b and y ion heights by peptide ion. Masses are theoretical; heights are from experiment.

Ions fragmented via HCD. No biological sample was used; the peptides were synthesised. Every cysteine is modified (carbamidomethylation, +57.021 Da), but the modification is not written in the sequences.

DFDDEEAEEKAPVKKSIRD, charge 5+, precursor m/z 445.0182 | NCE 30
	134.045 / 56 y1
	263.103 / 45 b2
	290.146 / 9 y2
	309.682 / 18 y5²⁺
	314.863 / 15 y8³⁺
	373.730 / 16 y6²⁺
	378.130 / 34 b3
	403.230 / 13 y3
	423.264 / 9 y7²⁺
	424.254 / 19 y11³⁺
	467.268 / 14 y12³⁺
	471.790 / 59 y8²⁺
	490.262 / 86 y4
	490.947 / 100 y13³⁺
	493.157 / 20 b4
	507.309 / 55 y9²⁺
	533.962 / 24 y14³⁺
	571.356 / 19 y10²⁺
	618.357 / 69 y5
	622.199 / 11 b5
	635.878 / 38 y11²⁺
	700.399 / 22 y12²⁺
	735.917 / 14 y13²⁺
	746.452 / 18 y6
	942.573 / 10 y8
	1013.610 / 7 y9

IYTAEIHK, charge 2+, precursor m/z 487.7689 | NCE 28
	147.113 / 10 y1
	277.155 / 22 b2
	284.172 / 15 y2
	349.695 / 4 y6²⁺
	378.202 / 3 b3
	397.256 / 5 y3
	431.227 / 9 y7²⁺
	526.298 / 5 y4
	578.282 / 1 b5
	597.336 / 16 y5
	698.383 / 100 y6
	828.425 / 2 b7
	861.446 / 39 y7

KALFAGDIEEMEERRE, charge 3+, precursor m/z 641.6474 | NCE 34
	148.060 / 4 y1
	200.139 / 17 b2
	230.635 / 11 y3²⁺
	295.156 / 6 y4²⁺
	304.162 / 6 y2
	313.223 / 12 b3
	425.198 / 13 y6²⁺
	460.263 / 13 y3
	489.719 / 15 y7²⁺
	531.329 / 4 b5
	554.240 / 5 y8²⁺
	589.305 / 7 y4
	610.782 / 79 y9²⁺
	668.296 / 12 y10²⁺
	696.807 / 38 y11²⁺
	703.377 / 5 b7
	718.348 / 2 y5
	732.325 / 82 y12²⁺
	805.859 / 100 y13²⁺
	816.461 / 1 b8
	849.388 / 4 y6
	862.401 / 100 y14²⁺
	897.920 / 93 y15²⁺
	945.504 / 1 b9

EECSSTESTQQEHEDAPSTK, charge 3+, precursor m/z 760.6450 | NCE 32
	147.113 / 18 y1
	248.160 / 23 y2
	259.092 / 33 b2
	335.193 / 15 y3
	419.123 / 13 b3
	432.245 / 100 y4
	442.709 / 9 y8²⁺
	503.282 / 73 y5
	507.230 / 6 y9²⁺
	618.309 / 24 y6
	635.289 / 9 y11²⁺
	685.813 / 39 y12²⁺
	729.329 / 100 y13²⁺
	747.352 / 25 y7
	793.850 / 69 y14²⁺
	844.374 / 84 y15²⁺
	884.411 / 53 y8
	887.890 / 93 y16²⁺
	931.406 / 70 y17²⁺
	1011.421 / 37 y18²⁺
	1013.453 / 32 y9
	1141.512 / 27 y10
	1269.571 / 11 y11
	1370.618 / 10 y12
	1457.650 / 12 y13

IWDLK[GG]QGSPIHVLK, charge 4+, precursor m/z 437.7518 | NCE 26
	147.113 / 21 y1
	248.666 / 9 y4²⁺
	260.197 / 18 y2
	300.171 / 51 b2
	305.208 / 1 y5²⁺
	326.863 / 4 y9³⁺
	353.734 / 100 y6²⁺
	359.265 / 16 y3
	385.713 / 15 b5²⁺
	397.250 / 20 y7²⁺
	407.575 / 19 y10³⁺
	415.198 / 63 b3
	425.761 / 46 y8²⁺
	445.270 / 16 y11³⁺
	449.743 / 4 b6²⁺
	483.612 / 54 y12³⁺
	489.790 / 33 y9²⁺
	496.324 / 35 y4
	496.937 / 2 b12³⁺
	528.282 / 19 b4
	534.631 / 9 b13³⁺
	545.639 / 67 y13³⁺
	609.408 / 11 y5
	610.859 / 35 y10²⁺
	667.401 / 19 y11²⁺
	706.461 / 91 y6
	724.915 / 19 y12²⁺
	744.902 / 6 b12²⁺
	770.420 / 3 b5
	793.493 / 9 y7
	850.515 / 22 y8
	978.573 / 5 y9

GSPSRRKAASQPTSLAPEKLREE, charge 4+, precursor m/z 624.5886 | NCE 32
	148.060 / 6 y1
	337.695 / 4 y5²⁺
	402.217 / 2 y6²⁺
	408.558 / 2 b12³⁺
	433.204 / 2 y3
	442.241 / 9 b13³⁺
	450.743 / 96 y7²⁺
	471.252 / 6 b14³⁺
	486.261 / 19 y8²⁺
	508.946 / 2 b15³⁺
	532.625 / 2 b16³⁺
	542.803 / 2 y9²⁺
	546.288 / 15 y4
	563.807 / 35 b11²⁺
	641.348 / 2 b6
	662.858 / 9 b13²⁺
	674.383 / 26 y5
	685.370 / 6 y12²⁺
	688.383 / 4 b20³⁺
	706.374 / 54 b14²⁺
	740.417 / 4 b21³⁺
	762.916 / 61 b15²⁺
	783.431 / 2 b22³⁺
	784.431 / 28 y21³⁺
	798.434 / 72 b16²⁺
	803.426 / 17 y6
	900.479 / 100 y7
	911.482 / 6 b18²⁺
	971.516 / 17 y8
	1084.600 / 4 y9
	1171.632 / 4 y10

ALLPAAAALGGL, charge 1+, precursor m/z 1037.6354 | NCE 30
	185.128 / 17 b2
	189.123 / 3 y2
	246.145 / 8 y3
	298.213 / 19 b3
	359.229 / 12 y4
	395.265 / 17 b4
	430.266 / 8 y5
	466.302 / 25 b5
	501.303 / 8 y6
	537.340 / 46 b6
	572.340 / 7 y7
	608.377 / 69 b7
	679.414 / 100 b8
	740.430 / 53 y9
	792.498 / 12 b9
	849.519 / 5 b10
	853.514 / 5 y10
	906.541 / 3 b11

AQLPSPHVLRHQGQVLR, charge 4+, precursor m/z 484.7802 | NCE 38
	175.119 / 44 y1
	200.103 / 63 b2
	288.203 / 4 y2
	313.187 / 6 b3
	387.271 / 3 y3
	410.240 / 3 b4
	419.238 / 7 y7²⁺
	448.265 / 63 y11³⁺
	480.616 / 46 y12³⁺
	497.289 / 8 y8²⁺
	509.627 / 4 y13³⁺
	541.978 / 6 y14³⁺
	553.831 / 58 y9²⁺
	572.352 / 14 y5
	603.365 / 100 y10²⁺
	671.894 / 53 y11²⁺
	700.410 / 11 y6
	720.421 / 90 y12²⁺
	763.937 / 46 y13²⁺
	812.463 / 32 y14²⁺
	837.469 / 17 y7

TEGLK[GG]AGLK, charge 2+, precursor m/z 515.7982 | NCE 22
	147.113 / 10 y1
	231.098 / 58 b2
	260.197 / 2 y2
	288.119 / 8 b3
	317.218 / 6 y3
	388.255 / 12 y4
	400.753 / 17 y7²⁺
	401.203 / 7 b4
	465.274 / 9 y8²⁺
	630.393 / 21 y5
	643.341 / 7 b5
	714.378 / 4 b6
	743.477 / 5 y6
	771.400 / 2 b7
	800.499 / 100 y7
	884.484 / 10 b8
	929.541 / 2 y8

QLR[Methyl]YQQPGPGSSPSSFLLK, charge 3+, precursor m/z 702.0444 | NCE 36
	147.113 / 22 y1
	260.197 / 13 y2
	352.198 / 14 b5²⁺
	373.281 / 5 y3
	396.237 / 4 y7²⁺
	412.267 / 5 b3
	416.227 / 11 b6²⁺
	493.264 / 3 b8²⁺
	520.349 / 5 y4
	560.306 / 32 y11²⁺
	575.330 / 17 b4
	588.817 / 4 y12²⁺
	607.381 / 4 y5
	637.343 / 13 y13²⁺
	694.413 / 4 y6
	703.389 / 50 b5
	791.466 / 59 y7
	831.447 / 100 b6
	878.498 / 20 y8
	965.530 / 19 y9
	985.521 / 40 b8
	1022.552 / 32 y10
	1119.604 / 35 y11
	1176.626 / 19 y12
	1273.679 / 13 y13

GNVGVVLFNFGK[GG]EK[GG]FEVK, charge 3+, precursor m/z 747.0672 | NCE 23
	147.113 / 2 y1
	172.072 / 42 b2
	271.140 / 21 b3
	328.162 / 11 b4
	375.224 / 2 y3
	427.230 / 18 b5
	522.292 / 3 y4
	526.298 / 5 b6
	568.309 / 1 y7²⁺
	596.820 / 3 y8²⁺
	639.382 / 3 b7
	670.354 / 3 y9²⁺
	727.375 / 7 y10²⁺
	738.386 / 2 b13²⁺
	764.430 / 2 y5
	800.910 / 27 y11²⁺
	857.452 / 38 y12²⁺
	893.473 / 2 y6
	906.986 / 88 y13²⁺
	956.520 / 20 y14²⁺
	985.031 / 100 y15²⁺
	997.510 / 1 b16²⁺
	1034.565 / 14 y16²⁺
	1047.562 / 1 b10
	1192.632 / 2 y8
	1339.700 / 1 y9
	1453.743 / 1 y10

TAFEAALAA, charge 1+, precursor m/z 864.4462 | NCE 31
	161.092 / 7 y2
	173.092 / 23 b2
	320.160 / 32 b3
	449.203 / 42 b4
	520.240 / 58 b5
	591.277 / 100 b6
	704.361 / 34 b7

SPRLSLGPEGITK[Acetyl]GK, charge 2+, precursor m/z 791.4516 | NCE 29
	147.113 / 51 y1
	204.134 / 100 y2
	374.240 / 88 y3
	475.287 / 98 y4
	541.309 / 14 b5
	645.393 / 27 y6
	654.393 / 49 b6
	699.409 / 15 y13²⁺
	711.415 / 19 b7
	718.399 / 16 b14²⁺
	871.488 / 15 y8
	928.510 / 19 y9
	937.510 / 59 b9
	994.532 / 24 b10
	1107.616 / 82 b11
	1208.663 / 64 b12
	1378.769 / 79 b13
	1435.790 / 16 b14